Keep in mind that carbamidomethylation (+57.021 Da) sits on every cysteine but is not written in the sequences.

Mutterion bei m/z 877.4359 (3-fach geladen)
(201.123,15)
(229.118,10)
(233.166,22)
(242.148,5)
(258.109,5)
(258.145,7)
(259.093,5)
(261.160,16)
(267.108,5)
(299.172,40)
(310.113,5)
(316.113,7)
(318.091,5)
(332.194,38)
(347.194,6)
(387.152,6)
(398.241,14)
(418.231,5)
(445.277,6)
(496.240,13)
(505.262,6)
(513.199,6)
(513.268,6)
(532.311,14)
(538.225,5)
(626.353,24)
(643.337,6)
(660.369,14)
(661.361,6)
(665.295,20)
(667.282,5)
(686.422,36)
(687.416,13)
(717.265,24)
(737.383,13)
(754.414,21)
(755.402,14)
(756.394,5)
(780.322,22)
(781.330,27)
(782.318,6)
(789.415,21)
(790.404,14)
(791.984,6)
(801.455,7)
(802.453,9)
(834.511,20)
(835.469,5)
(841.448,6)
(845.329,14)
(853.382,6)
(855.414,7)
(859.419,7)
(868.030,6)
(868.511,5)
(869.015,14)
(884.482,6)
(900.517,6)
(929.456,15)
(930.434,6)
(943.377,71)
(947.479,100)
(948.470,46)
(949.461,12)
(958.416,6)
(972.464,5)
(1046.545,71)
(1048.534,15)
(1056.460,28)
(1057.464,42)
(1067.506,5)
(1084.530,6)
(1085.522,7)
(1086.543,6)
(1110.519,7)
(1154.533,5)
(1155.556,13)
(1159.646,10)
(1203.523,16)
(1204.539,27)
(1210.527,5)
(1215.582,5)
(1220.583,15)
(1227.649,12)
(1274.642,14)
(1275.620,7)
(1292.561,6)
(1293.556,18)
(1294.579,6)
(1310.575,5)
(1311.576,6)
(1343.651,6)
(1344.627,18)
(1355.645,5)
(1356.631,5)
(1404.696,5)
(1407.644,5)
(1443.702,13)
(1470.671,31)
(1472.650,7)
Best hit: GLQVDLQSDGAAAEDIVASEQSLGQK selected as M+1
Confidence in the match: fairly confident
Mods: none
Molecular formula: C109H181N31O44
Calculated monoisotopic mass: 2628.2879 Da
Protein: DNA replication licensing factor MCM4 (MCM4, P33991)
Organism: Homo sapiens
Residues the ladder does not order: G1-Q3, D9-A11, A13-E14, A18-S19, G24-K26
Assigned peaks:
| m/z | ion |
|---|---|
| 258.145 | y2-NH3 |
| 299.172 | b3 |
| 316.113 | internal-AED |
| 332.194 | y3 |
| 387.152 | internal-AAED |
| 398.241 | b4 |
| 445.277 | y4 |
| 496.240 | b5-NH3 |
| 513.268 | b5 |
| 532.311 | y5 |
| 626.353 | b6 |
| 643.337 | y6-NH3 |
| 660.369 | y6 |
| 737.383 | b7-NH3 |
| 754.414 | b7 |
| 789.415 | y7 |
| 841.448 | b8 |
| 859.419 | y8-NH3 |
| 947.479 | y9 |
| 1046.545 | y10 |
| 1067.506 | b11-NH3 |
| 1084.530 | b11 |
| 1155.556 | b12 |
| 1159.646 | y11 |
| 1355.645 | b14 |
| 1470.671 | b15 |

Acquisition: The sample was sourced from Homo sapiens. The sample: run type: fraction series; material: cell lysate tryptic digest; method: 2D SCX-RP UHPLC-MS/MS, long gradients; fraction: SCX 10 mM salt step. Enzymatic digestion was performed using trypsin. Fragmented using HCD.